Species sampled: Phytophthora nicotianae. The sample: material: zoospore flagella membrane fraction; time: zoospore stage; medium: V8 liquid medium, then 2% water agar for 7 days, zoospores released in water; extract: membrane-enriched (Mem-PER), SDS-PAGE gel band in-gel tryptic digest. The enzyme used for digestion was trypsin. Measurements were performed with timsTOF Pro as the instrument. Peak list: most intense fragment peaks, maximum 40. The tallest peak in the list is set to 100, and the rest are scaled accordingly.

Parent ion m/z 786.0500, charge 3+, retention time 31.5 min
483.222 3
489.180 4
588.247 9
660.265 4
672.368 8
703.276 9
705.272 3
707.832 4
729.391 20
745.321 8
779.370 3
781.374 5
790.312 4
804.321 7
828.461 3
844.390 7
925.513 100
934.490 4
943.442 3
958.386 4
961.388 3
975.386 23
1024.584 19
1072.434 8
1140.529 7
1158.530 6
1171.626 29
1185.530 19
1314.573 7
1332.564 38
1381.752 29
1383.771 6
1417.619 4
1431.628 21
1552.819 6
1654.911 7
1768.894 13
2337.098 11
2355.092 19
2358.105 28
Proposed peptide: GQEC[Propionamide]VDTGNPIM[Oxidation]VPVGPETLGR (prob. 70%)
Precursor neutral mass: 2355.128 Da
Explained peaks: 489.180 -> b4; 588.247 -> b5; 672.368 -> y6; 703.276 -> b6; 729.391 -> y7; 804.321 -> b7; 828.461 -> y8; 925.513 -> y9; 934.490 -> y18^2; 975.386 -> b9; 1024.584 -> y10; 1072.434 -> b10; 1171.626 -> y11; 1185.530 -> b11; 1332.564 -> b12; 1381.752 -> y13; 1431.628 -> b13; 1552.819 -> y15; 1768.894 -> y17